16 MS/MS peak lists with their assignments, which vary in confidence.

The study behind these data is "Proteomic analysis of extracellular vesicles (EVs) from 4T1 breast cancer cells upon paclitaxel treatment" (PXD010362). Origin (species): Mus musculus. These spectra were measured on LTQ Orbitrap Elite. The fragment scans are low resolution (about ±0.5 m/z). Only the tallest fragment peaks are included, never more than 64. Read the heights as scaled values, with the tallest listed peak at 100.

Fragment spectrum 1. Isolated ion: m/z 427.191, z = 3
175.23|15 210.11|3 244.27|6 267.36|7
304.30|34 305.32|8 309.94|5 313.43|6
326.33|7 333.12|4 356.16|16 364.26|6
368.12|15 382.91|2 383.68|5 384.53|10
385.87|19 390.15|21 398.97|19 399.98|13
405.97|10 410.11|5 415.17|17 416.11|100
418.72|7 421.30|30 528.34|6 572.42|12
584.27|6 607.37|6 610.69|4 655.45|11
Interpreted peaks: 175.23 [y1 +R], 607.37 [y5], 304.30 [y5^2], 416.11 [y7^2 +HS], 528.34 [y9^2 +HS], 385.87 [b7^2]
Proposed peptides:
- HSHSHSPM[+15.9949]STR [95%]
Explained intensity: 41%; Cleavages seen: 5 of 10; Taxon: Mus musculus; Order not fixed by the main ion series: H1-S2, H3-S4, H5-S6, M8-T10

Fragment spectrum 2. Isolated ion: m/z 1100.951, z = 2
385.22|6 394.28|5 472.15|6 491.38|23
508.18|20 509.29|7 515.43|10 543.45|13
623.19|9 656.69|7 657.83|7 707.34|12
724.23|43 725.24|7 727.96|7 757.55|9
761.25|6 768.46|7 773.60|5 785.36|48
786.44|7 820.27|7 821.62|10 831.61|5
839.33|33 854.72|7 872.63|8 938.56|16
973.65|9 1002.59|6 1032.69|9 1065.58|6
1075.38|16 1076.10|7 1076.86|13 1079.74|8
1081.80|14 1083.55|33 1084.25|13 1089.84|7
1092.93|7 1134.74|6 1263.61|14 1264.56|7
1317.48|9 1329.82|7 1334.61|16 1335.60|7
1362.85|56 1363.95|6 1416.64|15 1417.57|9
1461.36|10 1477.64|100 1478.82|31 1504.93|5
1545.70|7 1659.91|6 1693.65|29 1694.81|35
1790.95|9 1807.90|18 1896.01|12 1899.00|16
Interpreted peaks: 394.28 [y3 +SC[+57.0215]K], 508.18 [y4 +N], 623.19 [y5 +D], 724.23 [y6 +T], 839.33 [y7 +D], 938.56 [y8 +V], 1416.64 [y12], 1545.70 [y13 +E], 773.60 [y13^2], 543.45 [b4], 785.36 [b6 +LE], 872.63 [b7 +S], 1032.69 [b8 +C[+57.0215]], 1263.61 [b10 +AC[+57.0215]], 1362.85 [b11 +V], 1477.64 [b12 +D], 1693.65 [b14 +TD], 1807.90 [b15 +N], 491.38 [y4-NH3], 707.34 [y6-NH3], 768.46 [b6-NH3], 1790.95 [b15-NH3], 515.43 [a4], 757.55 [a6], 1334.61 [a11], 509.29 [y4+i], 725.24 [y6+i], 786.44 [b6+i], 1264.56 [b10+i], 1363.95 [b11+i], 1417.57 [y12+i], 1478.82 [b12+i], 1694.81 [b14+i]
Proposed peptides:
- REQELESC[+57.0215]AC[+57.0215]VDTDNSC[+57.0215]K [99%]
Explained intensity: 69%; Cleavages seen: 11 of 17; Taxon: Mus musculus; Order not fixed by the main ion series: R1-E4, A9-C10, S16-K18

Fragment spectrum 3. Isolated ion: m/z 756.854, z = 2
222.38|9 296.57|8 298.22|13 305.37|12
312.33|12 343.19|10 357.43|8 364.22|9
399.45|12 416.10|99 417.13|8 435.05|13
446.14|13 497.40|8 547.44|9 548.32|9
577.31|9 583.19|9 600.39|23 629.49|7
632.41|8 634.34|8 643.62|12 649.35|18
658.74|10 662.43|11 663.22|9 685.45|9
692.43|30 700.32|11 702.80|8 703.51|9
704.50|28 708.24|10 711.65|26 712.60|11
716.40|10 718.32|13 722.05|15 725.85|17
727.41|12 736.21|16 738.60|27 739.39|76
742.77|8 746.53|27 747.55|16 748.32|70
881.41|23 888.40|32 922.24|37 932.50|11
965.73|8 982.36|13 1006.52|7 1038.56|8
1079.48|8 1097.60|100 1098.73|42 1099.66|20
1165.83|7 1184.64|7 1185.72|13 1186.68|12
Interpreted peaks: -
Proposed peptides: unassigned

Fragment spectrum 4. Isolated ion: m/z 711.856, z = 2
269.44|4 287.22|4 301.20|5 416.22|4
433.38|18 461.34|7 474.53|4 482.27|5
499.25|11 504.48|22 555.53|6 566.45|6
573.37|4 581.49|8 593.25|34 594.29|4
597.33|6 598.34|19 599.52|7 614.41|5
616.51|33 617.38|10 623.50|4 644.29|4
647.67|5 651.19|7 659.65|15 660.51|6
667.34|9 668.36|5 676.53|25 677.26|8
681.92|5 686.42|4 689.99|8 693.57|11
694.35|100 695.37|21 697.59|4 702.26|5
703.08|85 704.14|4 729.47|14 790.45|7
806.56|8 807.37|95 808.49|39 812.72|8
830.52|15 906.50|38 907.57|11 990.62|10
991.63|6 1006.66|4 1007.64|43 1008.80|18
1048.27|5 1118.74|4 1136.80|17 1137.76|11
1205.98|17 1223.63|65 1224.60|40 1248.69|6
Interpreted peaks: 433.38 [y4], 593.25 [y5 +C[+57.0215]], 694.35 [y6 +T], 807.37 [y7 +L], 906.50 [y8 +V], 1007.64 [y9 +T], 504.48 [y9^2], 1136.80 [y10 +E], 1223.63 [y11 +S], 676.53 [y12^2 +K], 287.22 [b3 +AKS], 616.51 [b6 +ETV], 729.47 [b7 +L], 830.52 [b8 +T], 990.62 [b9 +C[+57.0215]], 1248.69 [b12 +SNG], 677.26 [y6-NH3], 790.45 [y7-NH3], 667.34 [y12-H2O^2], 499.25 [b5-H2O], 598.34 [b6-H2O], 703.08 [prec-H2O^2], 594.29 [y5+i], 599.52 [b6-H2O+i], 617.38 [b6+i], 695.37 [y6+i], 808.49 [y7+i], 907.57 [y8+i], 991.63 [b9+i], 1008.80 [y9+i], 1137.76 [y10+i], 1224.60 [y11+i]
Proposed peptides:
- AKSETVLTC[+57.0215]SNGR [99%]
Explained intensity: 81%; Cleavages seen: 10 of 12; Taxon: Mus musculus; Order not fixed by the main ion series: S10-G12

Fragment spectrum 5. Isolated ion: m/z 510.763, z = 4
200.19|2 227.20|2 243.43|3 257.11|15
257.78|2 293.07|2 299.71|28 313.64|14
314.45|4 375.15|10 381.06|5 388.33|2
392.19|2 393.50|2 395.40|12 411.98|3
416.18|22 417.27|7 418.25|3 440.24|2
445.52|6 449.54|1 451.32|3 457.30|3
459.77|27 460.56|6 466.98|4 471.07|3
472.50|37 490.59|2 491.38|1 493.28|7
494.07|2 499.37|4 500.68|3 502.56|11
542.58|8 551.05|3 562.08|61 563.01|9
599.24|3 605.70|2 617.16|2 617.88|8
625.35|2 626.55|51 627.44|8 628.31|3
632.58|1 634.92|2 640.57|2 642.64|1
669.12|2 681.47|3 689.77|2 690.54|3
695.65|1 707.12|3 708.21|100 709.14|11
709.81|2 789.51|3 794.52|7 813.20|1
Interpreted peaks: -
Proposed peptides: unidentified

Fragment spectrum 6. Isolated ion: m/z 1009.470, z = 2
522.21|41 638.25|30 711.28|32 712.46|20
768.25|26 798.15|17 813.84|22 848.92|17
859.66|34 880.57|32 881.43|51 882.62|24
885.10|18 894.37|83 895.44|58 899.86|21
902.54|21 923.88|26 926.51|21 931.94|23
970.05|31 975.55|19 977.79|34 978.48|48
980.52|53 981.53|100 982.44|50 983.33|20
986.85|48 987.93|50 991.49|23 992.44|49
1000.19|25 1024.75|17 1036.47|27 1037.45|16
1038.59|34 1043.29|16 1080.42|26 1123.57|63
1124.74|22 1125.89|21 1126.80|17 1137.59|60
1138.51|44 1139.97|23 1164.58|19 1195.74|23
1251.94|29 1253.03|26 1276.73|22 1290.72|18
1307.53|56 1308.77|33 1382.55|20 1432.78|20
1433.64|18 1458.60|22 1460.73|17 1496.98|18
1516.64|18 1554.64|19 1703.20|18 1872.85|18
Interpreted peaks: -
Proposed peptides: no peptide assigned

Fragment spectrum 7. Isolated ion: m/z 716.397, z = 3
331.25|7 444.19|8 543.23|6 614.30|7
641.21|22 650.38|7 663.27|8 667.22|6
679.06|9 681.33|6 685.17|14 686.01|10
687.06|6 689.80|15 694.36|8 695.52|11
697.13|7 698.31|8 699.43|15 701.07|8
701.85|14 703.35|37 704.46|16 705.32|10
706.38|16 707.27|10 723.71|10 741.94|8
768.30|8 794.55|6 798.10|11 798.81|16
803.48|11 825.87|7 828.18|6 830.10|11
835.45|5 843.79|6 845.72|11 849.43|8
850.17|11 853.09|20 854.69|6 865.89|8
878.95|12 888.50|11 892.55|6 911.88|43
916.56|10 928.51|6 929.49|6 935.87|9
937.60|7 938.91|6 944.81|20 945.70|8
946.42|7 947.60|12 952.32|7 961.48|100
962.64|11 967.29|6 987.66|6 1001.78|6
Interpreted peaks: -
Proposed peptides: no peptide assigned

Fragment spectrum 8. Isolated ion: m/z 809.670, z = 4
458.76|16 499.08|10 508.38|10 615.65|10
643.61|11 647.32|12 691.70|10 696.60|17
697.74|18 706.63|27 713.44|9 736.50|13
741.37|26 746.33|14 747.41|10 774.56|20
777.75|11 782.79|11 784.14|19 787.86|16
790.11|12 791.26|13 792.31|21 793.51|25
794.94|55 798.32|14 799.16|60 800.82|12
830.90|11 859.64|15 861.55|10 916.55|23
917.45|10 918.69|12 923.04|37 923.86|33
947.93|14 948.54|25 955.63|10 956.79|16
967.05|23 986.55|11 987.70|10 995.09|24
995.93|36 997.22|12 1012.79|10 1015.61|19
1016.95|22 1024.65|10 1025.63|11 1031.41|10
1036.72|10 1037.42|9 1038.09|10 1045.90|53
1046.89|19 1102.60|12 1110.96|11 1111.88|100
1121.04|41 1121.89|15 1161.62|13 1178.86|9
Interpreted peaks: -
Proposed peptides: no peptide assigned

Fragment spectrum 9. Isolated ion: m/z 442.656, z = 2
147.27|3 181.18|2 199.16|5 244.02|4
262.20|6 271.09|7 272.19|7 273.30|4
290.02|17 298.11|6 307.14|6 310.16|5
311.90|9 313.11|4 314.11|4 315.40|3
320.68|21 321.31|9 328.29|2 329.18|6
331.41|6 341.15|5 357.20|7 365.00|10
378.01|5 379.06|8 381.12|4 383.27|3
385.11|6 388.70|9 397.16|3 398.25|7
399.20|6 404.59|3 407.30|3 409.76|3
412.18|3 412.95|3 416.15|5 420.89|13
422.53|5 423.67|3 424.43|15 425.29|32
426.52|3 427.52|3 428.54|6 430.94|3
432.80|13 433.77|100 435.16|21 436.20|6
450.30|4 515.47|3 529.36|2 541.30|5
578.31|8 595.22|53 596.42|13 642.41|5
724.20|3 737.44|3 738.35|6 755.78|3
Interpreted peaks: 307.14 [y2 +C[+57.0215]K], 435.16 [y4 +GA], 595.22 [y5 +C[+57.0215]], 724.20 [y6 +E], 290.02 [b2 +C[+57.0215]E], 433.77 [prec-H2O^2], 436.20 [y4+i], 596.42 [y5+i]
Proposed peptides:
- C[+57.0215]EC[+57.0215]GAC[+57.0215]K [99%]
Explained intensity: 39%; Cleavages seen: 4 of 6; Taxon: Mus musculus; Order not fixed by the main ion series: G4-A5, C6-K7

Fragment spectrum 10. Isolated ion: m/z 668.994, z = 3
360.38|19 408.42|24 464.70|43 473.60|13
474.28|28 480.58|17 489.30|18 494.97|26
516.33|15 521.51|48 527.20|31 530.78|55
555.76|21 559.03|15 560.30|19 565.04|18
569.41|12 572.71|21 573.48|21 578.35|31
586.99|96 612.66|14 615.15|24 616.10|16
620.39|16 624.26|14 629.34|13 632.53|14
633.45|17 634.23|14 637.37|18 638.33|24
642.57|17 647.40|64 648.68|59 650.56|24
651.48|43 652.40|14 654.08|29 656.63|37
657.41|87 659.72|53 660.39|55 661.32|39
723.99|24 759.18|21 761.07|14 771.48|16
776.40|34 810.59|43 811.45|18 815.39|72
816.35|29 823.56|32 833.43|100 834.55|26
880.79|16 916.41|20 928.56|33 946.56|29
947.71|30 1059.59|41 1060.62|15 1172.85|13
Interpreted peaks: 360.38 [y3 +GQR], 489.30 [y4 +E], 560.30 [y5 +A], 776.40 [y7 +TD], 833.43 [y8 +G], 632.53 [b5], 494.97 [b8^2 +QDL], 1059.59 [b9 +A], 1172.85 [b10 +L], 586.99 [b10^2], 759.18 [b14^2], 823.56 [b15^2 +E], 916.41 [b17^2 +GQ], 946.56 [y9 or y17^2], 834.55 [y8+i], 1060.62 [b9+i]
Proposed peptides:
- LC[+57.0215]KTEQDLALGTDAEGQR [99%]
Explained intensity: 27%; Cleavages seen: 9 of 17; Taxon: Mus musculus; Order not fixed by the main ion series: L1-E5, Q6-L8, T12-D13, G16-Q17

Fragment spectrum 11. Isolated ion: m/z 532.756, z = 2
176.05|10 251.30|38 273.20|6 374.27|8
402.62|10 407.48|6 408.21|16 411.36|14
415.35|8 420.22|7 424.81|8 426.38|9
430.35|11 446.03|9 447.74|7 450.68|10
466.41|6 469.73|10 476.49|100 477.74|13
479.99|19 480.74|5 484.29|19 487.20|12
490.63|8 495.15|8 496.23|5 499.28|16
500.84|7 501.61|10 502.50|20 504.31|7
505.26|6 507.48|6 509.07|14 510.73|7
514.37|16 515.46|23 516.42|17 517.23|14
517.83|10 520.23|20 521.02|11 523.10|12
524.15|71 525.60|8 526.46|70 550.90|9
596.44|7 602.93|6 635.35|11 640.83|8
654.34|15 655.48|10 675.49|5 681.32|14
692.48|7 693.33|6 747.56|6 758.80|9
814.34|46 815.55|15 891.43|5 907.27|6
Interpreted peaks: 430.35 [y4], 654.34 [y6 +HS], 814.34 [y7 +C[+57.0215]], 476.49 [y8^2 +H], 251.30 [b2 +IH], 411.36 [b3 +C[+57.0215]], 635.35 [b5 +HS], 499.28 [y5-H2O], 524.15 [prec-H2O^2]
Proposed peptides:
- IHC[+57.0215]HSPSAR [99%]
Explained intensity: 34%; Cleavages seen: 4 of 8; Taxon: Mus musculus; Order not fixed by the main ion series: H4-S5, P6-R9

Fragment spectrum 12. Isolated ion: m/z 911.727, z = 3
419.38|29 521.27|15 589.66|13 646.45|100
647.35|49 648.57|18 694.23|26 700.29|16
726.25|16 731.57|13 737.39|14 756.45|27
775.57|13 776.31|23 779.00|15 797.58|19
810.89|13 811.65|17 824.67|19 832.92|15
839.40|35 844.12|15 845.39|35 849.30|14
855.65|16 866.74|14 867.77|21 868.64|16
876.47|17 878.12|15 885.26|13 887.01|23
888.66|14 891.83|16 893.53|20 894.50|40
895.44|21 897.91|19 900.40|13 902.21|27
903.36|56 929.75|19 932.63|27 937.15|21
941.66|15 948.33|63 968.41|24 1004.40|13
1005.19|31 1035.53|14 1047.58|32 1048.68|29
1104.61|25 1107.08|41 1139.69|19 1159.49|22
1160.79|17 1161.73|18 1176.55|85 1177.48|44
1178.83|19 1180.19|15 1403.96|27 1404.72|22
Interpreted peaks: -
Proposed peptides: no reliable match

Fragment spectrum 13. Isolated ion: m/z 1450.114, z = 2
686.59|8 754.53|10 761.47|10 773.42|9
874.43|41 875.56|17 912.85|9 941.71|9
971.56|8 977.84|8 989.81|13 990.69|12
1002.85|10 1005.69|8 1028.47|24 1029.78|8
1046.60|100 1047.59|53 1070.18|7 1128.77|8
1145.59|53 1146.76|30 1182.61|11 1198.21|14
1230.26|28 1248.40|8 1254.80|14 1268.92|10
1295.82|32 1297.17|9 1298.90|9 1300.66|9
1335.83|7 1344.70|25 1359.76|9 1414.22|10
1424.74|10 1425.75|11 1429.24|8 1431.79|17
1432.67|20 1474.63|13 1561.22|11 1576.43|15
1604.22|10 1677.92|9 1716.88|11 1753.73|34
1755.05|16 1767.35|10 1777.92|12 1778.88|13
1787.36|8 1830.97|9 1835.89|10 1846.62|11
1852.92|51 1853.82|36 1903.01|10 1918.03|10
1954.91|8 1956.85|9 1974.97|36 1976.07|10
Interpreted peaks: 686.59 [y5], 773.42 [y6 +S], 874.43 [y7 +T], 1046.60 [y9 +GD], 1145.59 [y10 +V], 1359.76 [y12 +DV], 1474.63 [y13 +D], 1716.88 [y15 +LE], 1830.97 [y16 +N], 1918.03 [y17 +S], 1974.97 [y18 +G], 1344.70 [y23^2], 761.47 [b6], 1182.61 [b10], 1295.82 [b11 +L], 1424.74 [b12 +E], 1753.73 [b15 +DDV], 1852.92 [b16 +V], 971.56 [y8-H2O], 1028.47 [y9-H2O], 1128.77 [y10-NH3], 1956.85 [y18-H2O], 1335.83 [y23-H2O^2], 1835.89 [b16-NH3], 875.56 [y7+i], 1047.59 [y9+i], 1146.76 [y10+i], 1425.75 [b12+i], 1853.82 [b16+i], 1976.07 [y18+i]
Proposed peptides:
- [-17.0265]-QVYEEEYGSNLEDDVVGDTSGYYQR via the M+1 peak [99%]
Explained intensity: 64%; Cleavages seen: 14 of 24; Taxon: Mus musculus; Order not fixed by the main ion series: Q1-V2, Y3-E6, D14-V15, G17-D18, G21-R25

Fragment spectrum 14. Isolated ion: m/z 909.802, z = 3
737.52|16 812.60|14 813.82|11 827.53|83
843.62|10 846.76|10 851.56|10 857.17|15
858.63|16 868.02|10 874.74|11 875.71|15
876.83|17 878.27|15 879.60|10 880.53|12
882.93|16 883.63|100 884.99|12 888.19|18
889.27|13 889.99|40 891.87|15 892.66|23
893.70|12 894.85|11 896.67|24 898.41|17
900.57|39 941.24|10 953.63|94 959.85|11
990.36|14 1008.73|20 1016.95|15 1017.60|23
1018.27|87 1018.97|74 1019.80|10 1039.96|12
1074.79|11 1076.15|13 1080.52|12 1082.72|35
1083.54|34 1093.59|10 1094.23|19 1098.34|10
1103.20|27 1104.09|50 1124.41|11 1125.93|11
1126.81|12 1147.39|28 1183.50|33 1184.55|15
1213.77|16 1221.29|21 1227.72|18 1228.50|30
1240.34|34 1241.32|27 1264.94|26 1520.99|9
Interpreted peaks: -
Proposed peptides: unassigned

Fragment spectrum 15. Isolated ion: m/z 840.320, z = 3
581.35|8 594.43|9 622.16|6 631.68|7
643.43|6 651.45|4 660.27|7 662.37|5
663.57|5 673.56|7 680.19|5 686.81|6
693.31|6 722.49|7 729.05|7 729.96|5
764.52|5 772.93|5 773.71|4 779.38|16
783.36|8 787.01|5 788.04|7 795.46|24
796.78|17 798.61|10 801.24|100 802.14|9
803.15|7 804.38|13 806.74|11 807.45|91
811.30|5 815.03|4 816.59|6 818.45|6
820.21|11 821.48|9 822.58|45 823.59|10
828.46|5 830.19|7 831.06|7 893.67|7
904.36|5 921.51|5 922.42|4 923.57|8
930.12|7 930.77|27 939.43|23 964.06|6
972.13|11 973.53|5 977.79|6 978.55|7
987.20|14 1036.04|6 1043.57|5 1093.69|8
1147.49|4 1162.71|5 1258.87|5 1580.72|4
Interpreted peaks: -
Proposed peptides: unassigned

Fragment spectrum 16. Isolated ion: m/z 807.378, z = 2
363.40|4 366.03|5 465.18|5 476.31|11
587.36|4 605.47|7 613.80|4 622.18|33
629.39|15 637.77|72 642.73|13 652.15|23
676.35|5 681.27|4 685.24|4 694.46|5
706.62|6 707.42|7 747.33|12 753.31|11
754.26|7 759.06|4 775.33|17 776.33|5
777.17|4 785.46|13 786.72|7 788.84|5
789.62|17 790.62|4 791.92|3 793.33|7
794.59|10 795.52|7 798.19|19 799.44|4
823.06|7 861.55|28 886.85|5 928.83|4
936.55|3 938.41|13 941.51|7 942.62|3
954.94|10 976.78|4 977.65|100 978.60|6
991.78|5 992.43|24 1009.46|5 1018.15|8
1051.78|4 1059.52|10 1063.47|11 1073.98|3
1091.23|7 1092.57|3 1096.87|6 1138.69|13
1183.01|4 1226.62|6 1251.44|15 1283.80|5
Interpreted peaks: 476.31 [y4], 676.35 [y6 +AE], 747.33 [y7 +A], 861.55 [y8 +N], 992.43 [y9 +M], 1063.47 [y10 +A], 637.77 [y12^2 +PN], 694.46 [y13^2 +L], 622.18 [b6], 753.31 [b7 +M], 938.41 [b9 +NA], 1009.46 [b10 +A], 1138.69 [b11 +E], 1251.44 [b12 +I], 587.36 [y5-H2O], 798.19 [prec-H2O^2], 754.26 [b7+i]
Proposed peptides:
- [-17.0265]-QDLPNAMNAAEITDK [99%]
Explained intensity: 41%; Cleavages seen: 10 of 14; Order not fixed by the main ion series: Q1-D2, P4-N5, T13-K15